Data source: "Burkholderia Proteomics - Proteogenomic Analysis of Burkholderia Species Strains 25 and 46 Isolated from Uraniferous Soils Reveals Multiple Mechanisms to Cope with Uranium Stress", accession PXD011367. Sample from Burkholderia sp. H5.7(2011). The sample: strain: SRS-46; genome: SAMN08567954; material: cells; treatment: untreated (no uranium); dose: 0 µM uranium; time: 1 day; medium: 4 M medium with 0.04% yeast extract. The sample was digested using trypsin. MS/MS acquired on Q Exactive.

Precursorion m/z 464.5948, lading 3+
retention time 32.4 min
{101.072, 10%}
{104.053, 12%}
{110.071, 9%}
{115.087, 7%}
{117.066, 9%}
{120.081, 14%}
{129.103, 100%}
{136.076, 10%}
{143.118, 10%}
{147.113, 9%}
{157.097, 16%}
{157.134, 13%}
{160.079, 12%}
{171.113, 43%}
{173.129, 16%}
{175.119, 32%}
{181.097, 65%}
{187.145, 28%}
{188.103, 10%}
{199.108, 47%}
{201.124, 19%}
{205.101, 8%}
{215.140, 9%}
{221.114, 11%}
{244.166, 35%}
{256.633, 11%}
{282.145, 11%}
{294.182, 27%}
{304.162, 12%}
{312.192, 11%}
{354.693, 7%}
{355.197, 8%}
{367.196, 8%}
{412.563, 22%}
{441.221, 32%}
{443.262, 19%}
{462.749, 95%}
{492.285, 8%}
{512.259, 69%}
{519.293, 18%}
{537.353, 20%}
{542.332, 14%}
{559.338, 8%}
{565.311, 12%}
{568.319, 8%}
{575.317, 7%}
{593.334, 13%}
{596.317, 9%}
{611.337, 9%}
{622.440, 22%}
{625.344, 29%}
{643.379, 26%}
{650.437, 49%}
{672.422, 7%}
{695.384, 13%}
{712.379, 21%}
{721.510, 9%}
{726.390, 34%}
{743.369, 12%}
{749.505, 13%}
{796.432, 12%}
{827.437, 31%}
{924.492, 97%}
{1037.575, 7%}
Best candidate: GVPTLPTTIAHER (firm)
Elemental formula: C61H102N18O19
Precursor error: +4.1 ppm
Share of listed intensity explained: 63%
Bonds covered: 10 of 12
Order taken from the database: G1-V2, P3-T4
Fragment annotation:
| m/z | ion |
|---|---|
| 129.103 | a2 |
| 924.492 | y8 |
| 462.749 | y8^2 |
| 512.259 | y4 |
| 181.097 | internal-PT-18 |
| 199.108 | internal-PT |
| 171.113 | internal-PT-28 |
| 726.390 | y6 |
| 175.119 | y1 |
| 441.221 | y3 |
| 827.437 | y7 |
| 625.344 | y5 |
| 187.145 | internal-TL-28 |
| 294.182 | internal-PTL-18 |
| 412.563 | y11^3 |
| 519.293 | y9^2 |
| 157.097 | b2 |
| 304.162 | y2 |
| 256.633 | y4^2 |
| 312.192 | internal-PTL |
| 221.114 | y3^2 |
| 215.140 | internal-TL |
| 611.337 | internal-PTLPTT |
| 110.071 | immonium H |
| 355.197 | b4 |
| 354.693 | y6-18^2 |
| 1037.575 | y9 |
Probably mixed in: VLRPALVTVAQPK (3+), giving y1 147.113, y2 244.166, y4 443.262, b5 537.353, y5 542.332, y6 643.379, b6 650.437, b7 749.505